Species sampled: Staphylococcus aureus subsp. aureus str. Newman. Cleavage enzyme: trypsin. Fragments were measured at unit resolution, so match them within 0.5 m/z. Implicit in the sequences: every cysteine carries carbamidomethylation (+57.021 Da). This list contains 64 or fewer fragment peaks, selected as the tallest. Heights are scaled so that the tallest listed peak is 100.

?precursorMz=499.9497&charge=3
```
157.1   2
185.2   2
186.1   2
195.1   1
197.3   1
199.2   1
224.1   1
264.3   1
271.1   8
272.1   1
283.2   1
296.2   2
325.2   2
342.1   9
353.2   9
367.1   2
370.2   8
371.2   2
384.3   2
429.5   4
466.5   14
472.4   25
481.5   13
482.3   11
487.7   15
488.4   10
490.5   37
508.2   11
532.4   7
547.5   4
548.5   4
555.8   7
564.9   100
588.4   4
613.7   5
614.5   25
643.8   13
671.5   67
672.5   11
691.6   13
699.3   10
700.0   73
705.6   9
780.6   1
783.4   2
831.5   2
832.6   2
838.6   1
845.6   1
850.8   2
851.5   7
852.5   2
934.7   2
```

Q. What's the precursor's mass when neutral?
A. The m/z less the proton mass (1.00728), all multiplied by 3, is 1496.827 Da.

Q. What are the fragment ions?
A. b2 (157.1) | b3 (271.1) | a4 (342.1) | b4-NH3 (353.2) | b4 (370.2) | b4 iso1 (371.2) | y8^2 (429.5) | y10^2 (508.2) | y5-H2O (532.4) | y11-H2O^2 (555.8) | y11^2 (564.9) | y12^2 (614.5) | y13^2 (671.5) | y14^2 (700.0)

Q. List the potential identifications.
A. VGNVLASHGLSK(+8)GDK(+8)
Match confidence: 0.99

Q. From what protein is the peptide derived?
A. Putative long chain fatty acid-CoA ligase VraA (NWMN_2506, A0A0H3KAL4), residues 61 to 75.

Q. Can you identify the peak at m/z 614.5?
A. At m/z 614.5 the ion is y12^2, which denotes the last 12 residues (VLASHGLSKGDK), charge 2+.